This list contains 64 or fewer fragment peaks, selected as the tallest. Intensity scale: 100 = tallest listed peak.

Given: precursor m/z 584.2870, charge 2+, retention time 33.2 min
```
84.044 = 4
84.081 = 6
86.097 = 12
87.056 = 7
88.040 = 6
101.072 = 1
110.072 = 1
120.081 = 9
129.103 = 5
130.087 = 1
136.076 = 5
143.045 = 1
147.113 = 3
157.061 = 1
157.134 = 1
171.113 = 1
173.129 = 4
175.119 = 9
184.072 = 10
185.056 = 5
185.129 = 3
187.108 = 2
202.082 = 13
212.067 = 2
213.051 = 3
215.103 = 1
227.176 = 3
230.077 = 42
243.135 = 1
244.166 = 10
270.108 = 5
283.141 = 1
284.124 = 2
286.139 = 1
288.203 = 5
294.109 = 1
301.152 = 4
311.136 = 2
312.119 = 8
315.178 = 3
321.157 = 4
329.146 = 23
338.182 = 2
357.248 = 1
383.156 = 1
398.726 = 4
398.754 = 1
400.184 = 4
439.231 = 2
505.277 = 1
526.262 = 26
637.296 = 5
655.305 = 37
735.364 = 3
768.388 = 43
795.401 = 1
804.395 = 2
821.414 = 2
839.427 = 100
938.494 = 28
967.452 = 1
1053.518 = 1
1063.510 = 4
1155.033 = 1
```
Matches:
* NDVALESTYR	confident, 99%
Modifications: none | Calculated mass: 1166.5568 Da | Precursor error: +2.3 ppm | Protein match: Macro domain-containing protein (G4V946) | Protein positions: 108-117 | Species: Schistosoma mansoni | Order not fixed by the main ion series: none
Peaks accounted for: 175.119: y1 | 338.182: y2 | 439.231: y3 | 526.262: y4 | 655.305: y5 | 768.388: y6 | 839.427: y7 | 938.494: y8 | 1053.518: y9 | 230.077: b2 | 329.146: b3 | 400.184: b4 | 321.157: y2-NH3 | 637.296: y5-H2O | 821.414: y7-H2O | 212.067: b2-H2O | 213.051: b2-NH3 | 311.136: b3-H2O | 312.119: b3-NH3 | 383.156: b4-NH3 | 87.056: a1 | 202.082: a2 | 301.152: a3 | 157.134: internal-AL-CO | 171.113: internal-VA | 185.129: internal-AL | 187.108: internal-DV-CO | 215.103: internal-DV | 243.135: internal-LE | 286.139: internal-DVA | 84.044: immonium E-H2O | 86.097: immonium L/I | 88.040: immonium D | 136.076: immonium Y

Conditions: The biological source of the sample is Schistosoma mansoni. Enzymatic digestion was performed using trypsin.